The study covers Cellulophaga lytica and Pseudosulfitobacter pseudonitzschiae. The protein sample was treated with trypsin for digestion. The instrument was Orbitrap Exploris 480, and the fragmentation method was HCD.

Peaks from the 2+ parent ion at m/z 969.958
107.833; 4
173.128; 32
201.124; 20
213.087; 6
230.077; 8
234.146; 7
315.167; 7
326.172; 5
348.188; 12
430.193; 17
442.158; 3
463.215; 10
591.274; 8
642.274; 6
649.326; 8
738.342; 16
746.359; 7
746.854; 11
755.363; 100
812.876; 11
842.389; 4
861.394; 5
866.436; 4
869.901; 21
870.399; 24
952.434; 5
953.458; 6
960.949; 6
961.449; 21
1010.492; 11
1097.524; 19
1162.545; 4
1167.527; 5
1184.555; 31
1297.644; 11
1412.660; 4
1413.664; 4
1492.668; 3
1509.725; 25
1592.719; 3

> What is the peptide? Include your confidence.
1. SINDPDLSSGSKFQDNSK (99%)

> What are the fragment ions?
234.146: y2 | 348.188: y3 | 463.215: y4 | 591.274: y5 | 738.342: y6 | 866.436: y7 | 1010.492: y9 | 1097.524: y10 | 1184.555: y11 | 1297.644: y12 | 649.326: y12++ | 1412.660: y13 | 1509.725: y14 | 812.876: y15++ | 869.901: y16++ | 201.124: b2 | 315.167: b3 | 430.193: b4 | 642.274: b6 | 755.363: b7 | 842.389: b8 | 1167.527: y11-NH3 | 746.359: y14-H2O++ | 746.854: y14-NH3++ | 861.394: y16-NH3++ | 173.128: a2 | 960.949: prec-H2O++ | 961.449: prec-NH3++ | 213.087: internal DP | 230.077: internal ND | 326.172: internal PDL | 442.158: internal NDPD | 870.399: y16++ iso1 | 1413.664: y13 iso1

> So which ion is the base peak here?
The peak at m/z 755.363 is assigned to b7, which represents the first 7 residues (SINDPDL), charge 1+.

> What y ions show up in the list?
y2, y3, y4, y5, y6, y7, y9, y10, y11, y12, y13, y14, y15 and y16.

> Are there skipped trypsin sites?
Missed cleavages: 1; C-terminal to K12.

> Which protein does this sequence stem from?
TonB-dependent receptor (Celly_1047, F0RES1, Cellulophaga lytica), residues 507 to 524.